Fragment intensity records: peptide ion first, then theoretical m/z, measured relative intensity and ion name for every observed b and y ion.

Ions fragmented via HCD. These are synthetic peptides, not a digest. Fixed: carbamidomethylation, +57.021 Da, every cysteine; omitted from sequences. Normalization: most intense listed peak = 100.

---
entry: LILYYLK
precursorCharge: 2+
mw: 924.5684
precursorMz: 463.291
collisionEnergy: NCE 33
peakList:
- {m_z: 147.1128, y: 25, assignment: "y1"}
- {m_z: 227.1754, y: 54, assignment: "b2"}
- {m_z: 260.1969, y: 34, assignment: "y2"}
- {m_z: 340.2595, y: 3, assignment: "b3"}
- {m_z: 406.7495, y: 1, assignment: "y6++"}
- {m_z: 423.2602, y: 36, assignment: "y3"}
- {m_z: 586.3235, y: 30, assignment: "y4"}
- {m_z: 666.3861, y: 1, assignment: "b5"}
- {m_z: 699.4076, y: 100, assignment: "y5"}
- {m_z: 812.4916, y: 19, assignment: "y6"}

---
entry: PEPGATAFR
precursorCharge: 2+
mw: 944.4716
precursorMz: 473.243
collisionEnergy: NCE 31
peakList:
- {m_z: 175.1190, y: 8, assignment: "y1"}
- {m_z: 227.1026, y: 37, assignment: "b2"}
- {m_z: 322.1874, y: 2, assignment: "y2"}
- {m_z: 360.1954, y: 68, assignment: "y7++"}
- {m_z: 393.2245, y: 3, assignment: "y3"}
- {m_z: 494.2722, y: 6, assignment: "y4"}
- {m_z: 565.3093, y: 5, assignment: "y5"}
- {m_z: 622.3307, y: 16, assignment: "y6"}
- {m_z: 719.3835, y: 100, assignment: "y7"}
- {m_z: 848.4261, y: 10, assignment: "y8"}

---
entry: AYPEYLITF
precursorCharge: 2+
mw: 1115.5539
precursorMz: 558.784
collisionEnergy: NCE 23
peakList:
- {m_z: 166.0863, y: 100, assignment: "y1"}
- {m_z: 235.1077, y: 21, assignment: "b2"}
- {m_z: 267.1339, y: 78, assignment: "y2"}
- {m_z: 380.2180, y: 10, assignment: "y3"}
- {m_z: 737.3505, y: 36, assignment: "b6"}
- {m_z: 850.4345, y: 33, assignment: "b7"}
- {m_z: 882.4608, y: 28, assignment: "y7"}
- {m_z: 951.4822, y: 31, assignment: "b8"}

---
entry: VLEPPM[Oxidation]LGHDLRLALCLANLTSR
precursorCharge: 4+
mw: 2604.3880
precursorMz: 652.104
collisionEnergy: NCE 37
peakList:
- {m_z: 175.1190, y: 11, assignment: "y1"}
- {m_z: 182.1030, y: 3, assignment: "y3++"}
- {m_z: 213.1598, y: 53, assignment: "b2"}
- {m_z: 262.1510, y: 4, assignment: "y2"}
- {m_z: 342.2024, y: 4, assignment: "b3"}
- {m_z: 363.1987, y: 9, assignment: "y3"}
- {m_z: 467.7424, y: 2, assignment: "y8++"}
- {m_z: 476.2827, y: 7, assignment: "y4"}
- {m_z: 584.9894, y: 1, assignment: "y15+++"}
- {m_z: 590.3256, y: 23, assignment: "y5"}
- {m_z: 641.6913, y: 2, assignment: "y17+++"}
- {m_z: 661.3628, y: 24, assignment: "y6"}
- {m_z: 690.7031, y: 3, assignment: "y18+++"}
- {m_z: 694.3956, y: 5, assignment: "y12++"}
- {m_z: 710.7115, y: 1, assignment: "b19+++"}
- {m_z: 723.0540, y: 21, assignment: "y19+++"}
- {m_z: 750.9376, y: 100, assignment: "y13++"}
- {m_z: 755.4049, y: 41, assignment: "y20+++"}
- {m_z: 774.4468, y: 11, assignment: "y7"}
- {m_z: 808.4510, y: 14, assignment: "y14++"}
- {m_z: 876.9805, y: 16, assignment: "y15++"}
- {m_z: 905.4913, y: 45, assignment: "y16++"}
- {m_z: 916.4815, y: 1, assignment: "b16++"}
- {m_z: 934.4775, y: 12, assignment: "y8"}
- {m_z: 962.0333, y: 30, assignment: "y17++"}
- {m_z: 1035.5510, y: 5, assignment: "y18++"}
- {m_z: 1047.5615, y: 8, assignment: "y9"}
- {m_z: 1084.0774, y: 13, assignment: "y19++"}
- {m_z: 1118.5986, y: 4, assignment: "y10"}
- {m_z: 1231.6827, y: 4, assignment: "y11"}

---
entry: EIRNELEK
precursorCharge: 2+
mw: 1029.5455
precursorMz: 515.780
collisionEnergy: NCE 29
peakList:
- {m_z: 147.1128, y: 71, assignment: "y1"}
- {m_z: 243.1339, y: 4, assignment: "b2"}
- {m_z: 276.1554, y: 29, assignment: "y2"}
- {m_z: 321.6639, y: 6, assignment: "b5++"}
- {m_z: 378.2060, y: 5, assignment: "b6++"}
- {m_z: 389.2395, y: 16, assignment: "y3"}
- {m_z: 394.7167, y: 2, assignment: "y6++"}
- {m_z: 399.2350, y: 5, assignment: "b3"}
- {m_z: 451.2587, y: 87, assignment: "y7++"}
- {m_z: 513.2780, y: 7, assignment: "b4"}
- {m_z: 518.2820, y: 2, assignment: "y4"}
- {m_z: 632.3250, y: 5, assignment: "y5"}
- {m_z: 642.3206, y: 61, assignment: "b5"}
- {m_z: 755.4046, y: 68, assignment: "b6"}
- {m_z: 788.4261, y: 8, assignment: "y6"}
- {m_z: 884.4472, y: 100, assignment: "b7"}

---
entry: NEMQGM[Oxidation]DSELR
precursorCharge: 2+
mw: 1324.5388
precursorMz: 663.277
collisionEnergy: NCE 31
peakList:
- {m_z: 175.1190, y: 18, assignment: "y1"}
- {m_z: 244.0928, y: 100, assignment: "b2"}
- {m_z: 288.2030, y: 25, assignment: "y2"}
- {m_z: 375.1333, y: 38, assignment: "b3"}
- {m_z: 383.6736, y: 1, assignment: "y6++"}
- {m_z: 417.2456, y: 6, assignment: "y3"}
- {m_z: 476.2137, y: 4, assignment: "y8++"}
- {m_z: 503.1919, y: 2, assignment: "b4"}
- {m_z: 504.2776, y: 29, assignment: "y4"}
- {m_z: 541.7339, y: 10, assignment: "y9++"}
- {m_z: 560.2133, y: 2, assignment: "b5"}
- {m_z: 619.3046, y: 24, assignment: "y5"}
- {m_z: 766.3400, y: 12, assignment: "y6"}
- {m_z: 823.3615, y: 96, assignment: "y7"}
- {m_z: 951.4200, y: 49, assignment: "y8"}
- {m_z: 1082.4604, y: 40, assignment: "y9"}

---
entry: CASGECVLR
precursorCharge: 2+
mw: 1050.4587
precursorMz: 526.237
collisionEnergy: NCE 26
peakList:
- {m_z: 175.1190, y: 9, assignment: "y1"}
- {m_z: 232.0750, y: 36, assignment: "b2"}
- {m_z: 288.2030, y: 7, assignment: "y2"}
- {m_z: 319.1071, y: 14, assignment: "b3"}
- {m_z: 338.6760, y: 1, assignment: "y5++"}
- {m_z: 367.1867, y: 1, assignment: "y6++"}
- {m_z: 376.1285, y: 1, assignment: "b4"}
- {m_z: 387.2714, y: 3, assignment: "y3"}
- {m_z: 410.7027, y: 4, assignment: "y7++"}
- {m_z: 505.1711, y: 2, assignment: "b5"}
- {m_z: 547.3021, y: 15, assignment: "y4"}
- {m_z: 676.3447, y: 8, assignment: "y5"}
- {m_z: 733.3661, y: 30, assignment: "y6"}
- {m_z: 820.3982, y: 100, assignment: "y7"}
- {m_z: 877.3542, y: 1, assignment: "b8"}
- {m_z: 891.4353, y: 12, assignment: "y8"}

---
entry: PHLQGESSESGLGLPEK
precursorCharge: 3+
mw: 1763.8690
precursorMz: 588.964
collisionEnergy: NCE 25
peakList:
- {m_z: 147.1128, y: 7, assignment: "y1"}
- {m_z: 235.1190, y: 10, assignment: "b2"}
- {m_z: 276.1554, y: 2, assignment: "y2"}
- {m_z: 328.7025, y: 5, assignment: "y6++"}
- {m_z: 331.6665, y: 7, assignment: "b6++"}
- {m_z: 348.2030, y: 4, assignment: "b3"}
- {m_z: 357.2133, y: 2, assignment: "y7++"}
- {m_z: 373.2082, y: 86, assignment: "y3"}
- {m_z: 375.1825, y: 8, assignment: "b7++"}
- {m_z: 400.7292, y: 15, assignment: "y8++"}
- {m_z: 418.6985, y: 4, assignment: "b8++"}
- {m_z: 476.2616, y: 15, assignment: "b4"}
- {m_z: 483.2198, y: 27, assignment: "b9++"}
- {m_z: 486.2922, y: 15, assignment: "y4"}
- {m_z: 508.7666, y: 2, assignment: "y10++"}
- {m_z: 526.7358, y: 27, assignment: "b10++"}
- {m_z: 533.2831, y: 5, assignment: "b5"}
- {m_z: 543.3137, y: 100, assignment: "y5"}
- {m_z: 552.2826, y: 1, assignment: "y11++"}
- {m_z: 555.2465, y: 20, assignment: "b11++"}
- {m_z: 611.7886, y: 14, assignment: "b12++"}
- {m_z: 640.2993, y: 27, assignment: "b13++"}
- {m_z: 656.3978, y: 26, assignment: "y6"}
- {m_z: 662.3256, y: 30, assignment: "b6"}
- {m_z: 696.8413, y: 11, assignment: "b14++"}
- {m_z: 713.4192, y: 62, assignment: "y7"}
- {m_z: 749.3577, y: 21, assignment: "b7"}
- {m_z: 765.8859, y: 1, assignment: "y15++"}
- {m_z: 800.4512, y: 84, assignment: "y8"}
- {m_z: 836.3897, y: 17, assignment: "b8"}
- {m_z: 929.4938, y: 18, assignment: "y9"}
- {m_z: 965.4323, y: 25, assignment: "b9"}
- {m_z: 1016.5259, y: 5, assignment: "y10"}
- {m_z: 1052.4644, y: 4, assignment: "b10"}
- {m_z: 1103.5579, y: 5, assignment: "y11"}
- {m_z: 1109.4858, y: 24, assignment: "b11"}
- {m_z: 1279.5913, y: 5, assignment: "b13"}

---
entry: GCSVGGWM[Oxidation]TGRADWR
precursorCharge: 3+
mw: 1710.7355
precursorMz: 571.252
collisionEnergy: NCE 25
peakList:
- {m_z: 175.1190, y: 1, assignment: "y1"}
- {m_z: 218.0594, y: 20, assignment: "b2"}
- {m_z: 305.0914, y: 8, assignment: "b3"}
- {m_z: 361.1983, y: 25, assignment: "y2"}
- {m_z: 404.1598, y: 1, assignment: "b4"}
- {m_z: 504.7376, y: 2, assignment: "y8++"}
- {m_z: 597.7773, y: 4, assignment: "y9++"}
- {m_z: 626.2880, y: 15, assignment: "y10++"}
- {m_z: 654.7988, y: 98, assignment: "y11++"}
- {m_z: 676.2795, y: 1, assignment: "b13++"}
- {m_z: 704.3329, y: 31, assignment: "y12++"}
- {m_z: 747.8489, y: 100, assignment: "y13++"}

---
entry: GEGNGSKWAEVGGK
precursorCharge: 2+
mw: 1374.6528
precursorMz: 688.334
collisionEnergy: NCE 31
peakList:
- {m_z: 147.1128, y: 23, assignment: "y1"}
- {m_z: 187.0713, y: 31, assignment: "b2"}
- {m_z: 204.1343, y: 35, assignment: "y2"}
- {m_z: 244.0928, y: 9, assignment: "b3"}
- {m_z: 261.1557, y: 100, assignment: "y3"}
- {m_z: 358.1357, y: 6, assignment: "b4"}
- {m_z: 360.2242, y: 64, assignment: "y4"}
- {m_z: 415.1572, y: 3, assignment: "b5"}
- {m_z: 437.7427, y: 1, assignment: "y8++"}
- {m_z: 481.2587, y: 2, assignment: "y9++"}
- {m_z: 489.2667, y: 21, assignment: "y5"}
- {m_z: 502.1892, y: 3, assignment: "b6"}
- {m_z: 509.7694, y: 9, assignment: "y10++"}
- {m_z: 560.3038, y: 35, assignment: "y6"}
- {m_z: 566.7909, y: 16, assignment: "y11++"}
- {m_z: 595.3016, y: 65, assignment: "y12++"}
- {m_z: 630.2842, y: 10, assignment: "b7"}
- {m_z: 659.8229, y: 9, assignment: "y13++"}
- {m_z: 746.3832, y: 55, assignment: "y7"}
- {m_z: 816.3635, y: 11, assignment: "b8"}
- {m_z: 874.4781, y: 18, assignment: "y8"}
- {m_z: 887.4006, y: 8, assignment: "b9"}
- {m_z: 961.5101, y: 11, assignment: "y9"}
- {m_z: 1016.4432, y: 19, assignment: "b10"}
- {m_z: 1018.5316, y: 21, assignment: "y10"}
- {m_z: 1115.5116, y: 16, assignment: "b11"}
- {m_z: 1132.5746, y: 4, assignment: "y11"}
- {m_z: 1189.5961, y: 9, assignment: "y12"}
- {m_z: 1229.5546, y: 4, assignment: "b13"}

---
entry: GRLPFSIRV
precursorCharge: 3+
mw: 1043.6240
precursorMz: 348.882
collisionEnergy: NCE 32
peakList:
- {m_z: 212.6370, y: 1, assignment: "b4++"}
- {m_z: 214.1299, y: 46, assignment: "b2"}
- {m_z: 274.1874, y: 8, assignment: "y2"}
- {m_z: 311.1896, y: 1, assignment: "y5++"}
- {m_z: 327.2139, y: 100, assignment: "b3"}
- {m_z: 387.2714, y: 13, assignment: "y3"}
- {m_z: 424.2667, y: 2, assignment: "b4"}
- {m_z: 474.3035, y: 60, assignment: "y4"}
- {m_z: 571.3351, y: 4, assignment: "b5"}
- {m_z: 621.3719, y: 9, assignment: "y5"}
- {m_z: 658.3671, y: 1, assignment: "b6"}
- {m_z: 718.4246, y: 1, assignment: "y6"}

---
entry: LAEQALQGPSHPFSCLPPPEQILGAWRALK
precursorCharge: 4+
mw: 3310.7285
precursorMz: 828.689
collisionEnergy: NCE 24
peakList:
- {m_z: 147.1128, y: 4, assignment: "y1"}
- {m_z: 185.1284, y: 21, assignment: "b2"}
- {m_z: 314.1711, y: 13, assignment: "b3"}
- {m_z: 442.2296, y: 18, assignment: "b4"}
- {m_z: 457.7822, y: 3, assignment: "y8++"}
- {m_z: 513.2667, y: 27, assignment: "b5"}
- {m_z: 525.9717, y: 7, assignment: "y14+++"}
- {m_z: 578.3535, y: 2, assignment: "y10++"}
- {m_z: 626.3508, y: 19, assignment: "b6"}
- {m_z: 727.3943, y: 11, assignment: "y19+++"}
- {m_z: 732.3675, y: 3, assignment: "b14++"}
- {m_z: 739.9276, y: 8, assignment: "y13++"}
- {m_z: 754.4094, y: 25, assignment: "b7"}
- {m_z: 788.4539, y: 58, assignment: "y14++"}
- {m_z: 801.4730, y: 14, assignment: "y7"}
- {m_z: 802.0913, y: 3, assignment: "y21+++"}
- {m_z: 811.4308, y: 17, assignment: "b8"}
- {m_z: 834.4423, y: 30, assignment: "y22+++"}
- {m_z: 844.9960, y: 3, assignment: "y15++"}
- {m_z: 853.4494, y: 100, assignment: "y23+++"}
- {m_z: 868.9249, y: 4, assignment: "b16++"}
- {m_z: 896.1356, y: 38, assignment: "y24+++"}
- {m_z: 914.5571, y: 7, assignment: "y8"}
- {m_z: 933.8303, y: 48, assignment: "y25+++"}
- {m_z: 957.5093, y: 44, assignment: "y26+++"}
- {m_z: 968.5273, y: 7, assignment: "y17++"}
- {m_z: 994.5079, y: 13, assignment: "b27+++"}
- {m_z: 995.5156, y: 7, assignment: "b10"}
- {m_z: 1000.1955, y: 17, assignment: "y27+++"}
- {m_z: 1066.8888, y: 5, assignment: "y29+++"}
- {m_z: 1090.5879, y: 13, assignment: "y19++"}
- {m_z: 1132.5746, y: 6, assignment: "b11"}

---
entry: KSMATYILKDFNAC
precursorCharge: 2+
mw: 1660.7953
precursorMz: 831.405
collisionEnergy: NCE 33
peakList:
- {m_z: 179.0485, y: 100, assignment: "y1"}
- {m_z: 216.1343, y: 18, assignment: "b2"}
- {m_z: 250.0856, y: 53, assignment: "y2"}
- {m_z: 347.1747, y: 15, assignment: "b3"}
- {m_z: 364.1285, y: 13, assignment: "y3"}
- {m_z: 418.2119, y: 22, assignment: "b4"}
- {m_z: 511.1969, y: 5, assignment: "y4"}
- {m_z: 519.2595, y: 14, assignment: "b5"}
- {m_z: 626.2239, y: 2, assignment: "y5"}
- {m_z: 649.8443, y: 11, assignment: "b11++"}
- {m_z: 682.3229, y: 27, assignment: "b6"}
- {m_z: 706.8658, y: 6, assignment: "b12++"}
- {m_z: 742.3843, y: 6, assignment: "b13++"}
- {m_z: 754.3188, y: 38, assignment: "y6"}
- {m_z: 795.4069, y: 39, assignment: "b7"}
- {m_z: 867.4029, y: 29, assignment: "y7"}
- {m_z: 908.4910, y: 26, assignment: "b8"}
- {m_z: 980.4870, y: 13, assignment: "y8"}
- {m_z: 1036.5859, y: 5, assignment: "b9"}
- {m_z: 1143.5503, y: 12, assignment: "y9"}
- {m_z: 1151.6129, y: 7, assignment: "b10"}
- {m_z: 1244.5980, y: 8, assignment: "y10"}
- {m_z: 1298.6813, y: 6, assignment: "b11"}
- {m_z: 1315.6351, y: 4, assignment: "y11"}
- {m_z: 1412.7242, y: 4, assignment: "b12"}
- {m_z: 1446.6755, y: 3, assignment: "y12"}
- {m_z: 1483.7614, y: 2, assignment: "b13"}
- {m_z: 1533.7076, y: 4, assignment: "y13"}